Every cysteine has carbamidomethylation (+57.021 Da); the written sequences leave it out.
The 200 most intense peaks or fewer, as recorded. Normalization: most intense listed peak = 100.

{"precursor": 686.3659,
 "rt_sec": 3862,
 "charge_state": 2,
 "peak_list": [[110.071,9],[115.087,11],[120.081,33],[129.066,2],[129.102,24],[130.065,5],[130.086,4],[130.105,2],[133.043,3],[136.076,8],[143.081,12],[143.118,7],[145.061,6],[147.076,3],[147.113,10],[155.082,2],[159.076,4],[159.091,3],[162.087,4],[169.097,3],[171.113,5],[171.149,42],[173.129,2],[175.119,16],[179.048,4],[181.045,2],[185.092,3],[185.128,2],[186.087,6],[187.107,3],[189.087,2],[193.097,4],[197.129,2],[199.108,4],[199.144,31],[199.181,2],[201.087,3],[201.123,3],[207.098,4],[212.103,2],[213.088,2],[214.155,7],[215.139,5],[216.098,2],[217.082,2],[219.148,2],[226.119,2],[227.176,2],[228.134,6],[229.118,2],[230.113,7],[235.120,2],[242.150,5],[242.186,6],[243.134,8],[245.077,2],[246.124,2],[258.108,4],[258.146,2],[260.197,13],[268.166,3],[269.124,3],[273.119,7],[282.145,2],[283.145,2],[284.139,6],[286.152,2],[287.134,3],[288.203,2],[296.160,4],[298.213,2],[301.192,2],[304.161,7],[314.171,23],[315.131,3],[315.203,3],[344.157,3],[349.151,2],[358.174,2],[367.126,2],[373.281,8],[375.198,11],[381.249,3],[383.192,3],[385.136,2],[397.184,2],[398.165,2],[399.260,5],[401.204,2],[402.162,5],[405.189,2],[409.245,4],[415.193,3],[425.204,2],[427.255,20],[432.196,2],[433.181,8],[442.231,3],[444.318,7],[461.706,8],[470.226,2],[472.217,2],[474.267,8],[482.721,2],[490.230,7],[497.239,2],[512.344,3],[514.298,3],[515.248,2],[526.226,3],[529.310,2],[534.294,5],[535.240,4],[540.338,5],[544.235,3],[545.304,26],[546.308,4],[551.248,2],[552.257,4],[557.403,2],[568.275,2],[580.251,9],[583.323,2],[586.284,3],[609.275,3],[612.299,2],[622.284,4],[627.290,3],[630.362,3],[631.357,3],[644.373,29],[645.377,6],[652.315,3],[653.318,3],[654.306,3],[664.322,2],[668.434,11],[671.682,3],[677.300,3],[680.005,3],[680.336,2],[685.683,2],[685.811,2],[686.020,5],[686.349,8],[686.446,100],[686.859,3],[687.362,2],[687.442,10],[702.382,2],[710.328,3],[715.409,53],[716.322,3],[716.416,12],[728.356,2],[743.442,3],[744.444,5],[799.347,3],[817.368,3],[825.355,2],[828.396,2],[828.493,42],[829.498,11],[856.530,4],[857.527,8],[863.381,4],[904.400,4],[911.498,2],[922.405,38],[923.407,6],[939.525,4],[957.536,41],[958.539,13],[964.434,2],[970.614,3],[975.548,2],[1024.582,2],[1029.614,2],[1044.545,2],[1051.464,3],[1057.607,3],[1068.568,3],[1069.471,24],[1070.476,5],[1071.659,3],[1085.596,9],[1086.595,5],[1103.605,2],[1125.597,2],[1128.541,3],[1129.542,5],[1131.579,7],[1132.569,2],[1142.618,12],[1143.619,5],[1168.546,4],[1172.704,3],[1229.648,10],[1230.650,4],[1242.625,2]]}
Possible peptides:
#1 AASGQELAVAVAER: 99%
Mods: none
Elemental formula: C57H98N18O21
Calculated mass: 1370.7154 Da
Error: +1.4 ppm
Explained intensity: 35%
Source protein: Retinaldehyde-binding protein 1 (RLBP1, P10123)
Position in protein: 74-87
Organism: Bos taurus
Stretches of unproven order: none
Peak assignments:
ion	m/z
a2	115.087
b2	143.081
y1	175.119
b3-H2O	212.103
int(ASG)	216.098
b3	230.113
int(AVA)	242.150
b4-H2O	269.124
int(SGQ)	273.119
y2-H2O	286.152
b4	287.134
int(ELA-H2O)	296.160
y2	304.161
int(ELA)	314.171
int(GQE)	315.131
int(ASGQ)	344.157
y3-NH3	358.174
y3	375.198
b5-H2O	397.184
b5-NH3	398.165
int(SGQE)	402.162
b5	415.193
int(QELA)	442.231
y4	474.267
b6-H2O	526.226
y10-H2O²⁺	534.294
b6	544.235
y5	545.304
y5 M+1	546.308
y6	644.373
y6 M+1	645.377
y7	715.409
y7 M+1	716.416
b8	728.356
y8	828.493
y8 M+1	829.498
y9-H2O	939.525
y9	957.536
y9 M+1	958.539
b12	1068.568
y10	1085.596
y10 M+1	1086.595
y11-NH3	1125.597
y11	1142.618
y11 M+1	1143.619
y12	1229.648
y12 M+1	1230.650

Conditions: The sample under study is from Bos taurus. Sample details: material: rod outer segment membranes. Proteolytic enzyme: trypsin. Run on Orbitrap Exploris 480, fragmented with HCD.